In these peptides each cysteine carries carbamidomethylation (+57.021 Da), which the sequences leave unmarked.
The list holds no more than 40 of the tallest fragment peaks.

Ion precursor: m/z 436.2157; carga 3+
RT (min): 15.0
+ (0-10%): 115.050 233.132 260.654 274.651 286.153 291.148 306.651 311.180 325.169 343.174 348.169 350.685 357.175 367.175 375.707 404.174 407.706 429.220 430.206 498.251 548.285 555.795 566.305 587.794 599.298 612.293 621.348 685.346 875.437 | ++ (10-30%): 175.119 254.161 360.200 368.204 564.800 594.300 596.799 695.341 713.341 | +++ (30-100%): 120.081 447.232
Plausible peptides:
1) GGPRPM(ox)TFSGQR	secure, 99%
Modified residues: oxidation on M6
Bonds covered: 8 of 11
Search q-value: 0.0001
Taxon: Pisum sativum
Precursor neutral mass: 1305.625 Da
Order not shown by the fragments: P3-R4, G10-Q11
Ions assigned: 447.232: y4, 120.081: imm. F, 594.300: y5, 360.200: y3, 564.800: y10-CH4SO^2+, 596.799: y10^2+, 254.161: int(PR), 175.119: y1, 713.341: b7, 368.204: b4, 685.346: a7, 587.794: y10-H2O^2+, 612.293: b6, 233.132: b5^2+, 286.153: y2-NH3, 875.437: y8-CH4SO, 306.651: b6^2+, 115.050: b2, 429.220: y4-H2O, 357.175: b7^2+, 343.174: y3-NH3, 498.251: int(PRPM(ox)), 348.169: b7-H2O^2+, 599.298: int(PRPM(ox)T)

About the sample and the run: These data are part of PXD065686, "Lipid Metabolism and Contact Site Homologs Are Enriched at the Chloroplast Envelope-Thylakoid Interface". Sample organism: Lathyrus oleraceus. Experimental condition: material: chloroplast membrane fraction; extract: sucrose gradient membrane fraction, in-gel tryptic digest. For digestion, trypsin was used. Note that the instrument was Orbitrap Eclipse.